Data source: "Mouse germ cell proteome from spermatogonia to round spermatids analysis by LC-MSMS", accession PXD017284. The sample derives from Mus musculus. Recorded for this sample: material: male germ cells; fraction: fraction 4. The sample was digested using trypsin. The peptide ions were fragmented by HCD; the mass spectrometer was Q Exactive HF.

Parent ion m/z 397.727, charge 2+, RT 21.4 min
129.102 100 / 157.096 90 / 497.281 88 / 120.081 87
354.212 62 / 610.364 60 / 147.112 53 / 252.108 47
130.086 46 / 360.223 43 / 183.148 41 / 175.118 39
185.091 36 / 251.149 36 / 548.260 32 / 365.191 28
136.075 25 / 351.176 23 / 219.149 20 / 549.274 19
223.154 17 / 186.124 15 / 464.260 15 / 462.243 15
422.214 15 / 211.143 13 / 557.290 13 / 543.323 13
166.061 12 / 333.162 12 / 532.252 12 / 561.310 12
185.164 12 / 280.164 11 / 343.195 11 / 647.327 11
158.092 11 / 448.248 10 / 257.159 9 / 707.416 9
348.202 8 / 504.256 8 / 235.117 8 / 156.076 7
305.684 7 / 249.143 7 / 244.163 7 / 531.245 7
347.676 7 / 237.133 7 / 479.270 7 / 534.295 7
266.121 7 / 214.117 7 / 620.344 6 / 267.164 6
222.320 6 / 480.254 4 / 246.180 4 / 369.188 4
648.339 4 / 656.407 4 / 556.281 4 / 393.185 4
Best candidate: SPLHNVK
Estimated confidence: 0.99
Next best: none in contention
Cleavages seen: 6 of 6
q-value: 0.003
Source protein: Prolyl endopeptidase (Prep, Q9QUR6)
Residues: 615-621
Taxon: Mus musculus
Stretches of unproven order: none
Annotated peaks: 147.112 y1, 246.180 y2, 360.223 y3, 497.281 y4, 249.143 y4(2+), 610.364 y5, 305.684 y5(2+), 707.416 y6, 354.212 y6(2+), 185.091 b2, 549.274 b5, 648.339 b6, 129.102 y1-H2O, 130.086 y1-NH3, 343.195 y3-NH3, 479.270 y4-H2O, 480.254 y4-NH3, 280.164 b3-H2O, 532.252 b5-NH3, 157.096 a2, 620.344 a6, 183.148 internal PL-CO, 186.124 internal NV-CO, 211.143 internal PL, 214.117 internal NV, 223.154 internal LH-CO, 251.149 internal LH, 252.108 internal HN, 348.202 internal PLH, 351.176 internal HNV, 365.191 internal LHN, 462.243 internal PLHN, 464.260 internal LHNV, 561.310 internal PLHNV